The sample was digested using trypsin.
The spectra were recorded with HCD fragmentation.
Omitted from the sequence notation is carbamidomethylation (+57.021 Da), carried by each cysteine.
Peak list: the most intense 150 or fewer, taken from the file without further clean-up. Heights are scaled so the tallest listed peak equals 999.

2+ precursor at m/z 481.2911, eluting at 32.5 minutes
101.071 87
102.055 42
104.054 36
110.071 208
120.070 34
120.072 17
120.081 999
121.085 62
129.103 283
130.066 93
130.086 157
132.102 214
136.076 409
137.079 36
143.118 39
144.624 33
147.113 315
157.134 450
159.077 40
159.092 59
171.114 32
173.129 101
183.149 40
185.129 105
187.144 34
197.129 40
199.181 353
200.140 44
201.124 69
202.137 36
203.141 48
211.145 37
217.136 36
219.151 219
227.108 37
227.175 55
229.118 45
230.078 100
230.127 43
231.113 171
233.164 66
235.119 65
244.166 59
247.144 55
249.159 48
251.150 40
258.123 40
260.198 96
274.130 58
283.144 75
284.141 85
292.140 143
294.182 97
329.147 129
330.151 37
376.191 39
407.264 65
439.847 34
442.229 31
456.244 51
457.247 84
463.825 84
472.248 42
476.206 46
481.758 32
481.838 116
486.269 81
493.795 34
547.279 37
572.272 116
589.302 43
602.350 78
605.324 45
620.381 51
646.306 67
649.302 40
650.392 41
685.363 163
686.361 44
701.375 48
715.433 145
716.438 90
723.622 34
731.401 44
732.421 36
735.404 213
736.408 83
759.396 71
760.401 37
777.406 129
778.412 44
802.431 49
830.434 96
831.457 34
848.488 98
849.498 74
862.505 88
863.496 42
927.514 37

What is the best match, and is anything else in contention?
1. LLDNVFIK [99%]

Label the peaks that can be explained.
Imm-F = 120.08, Imm-F isotope = 121.09, y(1)-H2O+ = 129.10, y(1)-NH3+ = 130.09, y(1)+ = 147.11, a(2)+ = 199.18, b(2)+ = 227.18, y(2)+ = 260.20, int(DNV) = 329.15, int(DNV) isotope = 330.15, y(3)+ = 407.26, int(LDNV) = 442.23, b(4)+ = 456.24, y(5)+ = 620.38, b(6)-NH3+ = 685.36, b(6)-NH3+ isotope = 686.36, y(6)+ = 735.40, y(6)+ isotope = 736.41, y(7)-NH3+ = 831.46, y(7)+ = 848.49, y(7)+ isotope = 849.50

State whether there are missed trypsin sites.
No.